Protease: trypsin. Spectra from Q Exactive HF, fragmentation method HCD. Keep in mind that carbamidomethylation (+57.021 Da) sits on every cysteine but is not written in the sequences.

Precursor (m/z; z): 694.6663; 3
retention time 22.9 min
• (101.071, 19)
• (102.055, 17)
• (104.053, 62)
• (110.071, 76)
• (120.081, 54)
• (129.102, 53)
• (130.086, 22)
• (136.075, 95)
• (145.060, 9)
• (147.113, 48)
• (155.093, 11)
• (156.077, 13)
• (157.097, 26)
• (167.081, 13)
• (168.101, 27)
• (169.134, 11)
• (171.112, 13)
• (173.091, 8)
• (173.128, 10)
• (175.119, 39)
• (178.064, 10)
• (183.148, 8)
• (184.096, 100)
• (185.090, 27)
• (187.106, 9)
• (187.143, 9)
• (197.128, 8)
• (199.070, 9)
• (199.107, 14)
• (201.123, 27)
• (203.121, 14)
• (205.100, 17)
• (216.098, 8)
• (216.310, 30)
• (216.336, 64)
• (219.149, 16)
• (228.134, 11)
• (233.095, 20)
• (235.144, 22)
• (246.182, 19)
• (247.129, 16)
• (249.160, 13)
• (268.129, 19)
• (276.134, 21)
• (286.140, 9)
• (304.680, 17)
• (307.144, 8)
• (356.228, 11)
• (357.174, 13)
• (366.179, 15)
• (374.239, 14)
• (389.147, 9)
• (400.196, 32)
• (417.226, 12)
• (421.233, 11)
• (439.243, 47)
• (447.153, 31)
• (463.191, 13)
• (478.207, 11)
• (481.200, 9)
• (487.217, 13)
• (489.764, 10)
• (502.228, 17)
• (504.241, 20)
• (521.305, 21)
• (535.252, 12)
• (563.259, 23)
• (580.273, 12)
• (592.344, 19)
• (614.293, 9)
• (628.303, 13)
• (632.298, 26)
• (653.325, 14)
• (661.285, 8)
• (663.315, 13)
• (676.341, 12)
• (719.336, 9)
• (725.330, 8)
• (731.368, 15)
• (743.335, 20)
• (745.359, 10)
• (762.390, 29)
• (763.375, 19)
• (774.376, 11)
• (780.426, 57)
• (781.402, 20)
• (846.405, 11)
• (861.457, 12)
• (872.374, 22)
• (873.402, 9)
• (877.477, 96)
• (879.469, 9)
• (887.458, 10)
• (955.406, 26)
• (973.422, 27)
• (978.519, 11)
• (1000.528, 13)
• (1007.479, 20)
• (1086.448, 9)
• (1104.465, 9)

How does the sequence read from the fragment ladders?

Precursor m/z 694.6663 at 3+ works out to 2080.977 Da neutral mass.

Reading from the C-terminal end, the y series starts at water plus a proton (19.018):
y1 147.113: +128.095 = K
y2 246.182: +99.069 = V
y3 374.239: +128.057 = Q
y4 521.305: +147.066 = F
y5 592.344: +71.039 = A
y7 780.426: +188.082 = a gap that could be S + T
y8 877.477: +97.051 = P
y9 978.519: +101.042 = T
Whole peptide (MH+) minus the last y ion: 1103.47 = a gap, left open

The b series is read from the N-terminus and starts from a proton (1.007):
b(n) 400.196: +399.189 = a gap, left open
b(n) 628.303: +228.107 = a gap that could be D + L/I, or E + V, or M + P
b(n) 743.335: +115.032 = D
b(n) 872.374: +129.039 = E
b(n) 973.422: +101.048 = T
b(n) 1104.465: +131.043 = M

Together the steps give <gap 399.189><gap 228.107>DETMTP<gap 188.082>AFQVK, with each open stretch written as its mass.

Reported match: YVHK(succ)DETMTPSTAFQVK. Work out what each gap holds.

Gap 399.189 -> YVH (399.191)
Gap 228.107 -> K(succ) (228.111)
Gap 188.082 -> ST (188.080)
The peptide's calculated mass is 2080.978 Da.

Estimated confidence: 99%
Ions assigned: {"y1": 147.113, "y2": 246.182, "y3": 374.239, "y4": 521.305, "y5": 592.344, "y7": 780.426, "y8": 877.477, "y8(2+)": 439.243, "y9": 978.519, "y9(2+)": 489.764, "b3": 400.196, "b4": 628.303, "b5": 743.335, "b6": 872.374, "b7": 973.422, "b7(2+)": 487.217, "b8": 1104.465, "y1-18": 129.102, "y1-17": 130.086, "y3-18": 356.228, "y13-17(2+)": 719.336, "b5-18": 725.330, "b7-18": 955.406, "b7-18(2+)": 478.207, "b8-18": 1086.448, "a2": 235.144, "int. PS-28": 157.097, "int. PS-18": 167.081, "int. TP-28": 171.112, "int. TA": 173.091, "int. PS": 185.090, "int. TP": 199.107, "int. TM-28": 205.100, "int. QV": 228.134, "int. TM": 233.095, "int. TPS-18": 268.129, "int. FQ": 276.134, "int. TPS": 286.140, "int. PSTA": 357.174, "int. HK(succ)": 366.179, "int. HK(succ)D": 481.200, "int. PSTAF": 504.241, "int. VHK(succ)D": 580.273, "int. PSTAFQ": 632.298, "immonium Q": 101.071, "immonium E": 102.055, "immonium M": 104.053, "immonium H": 110.071, "immonium F": 120.081, "immonium Y": 136.075}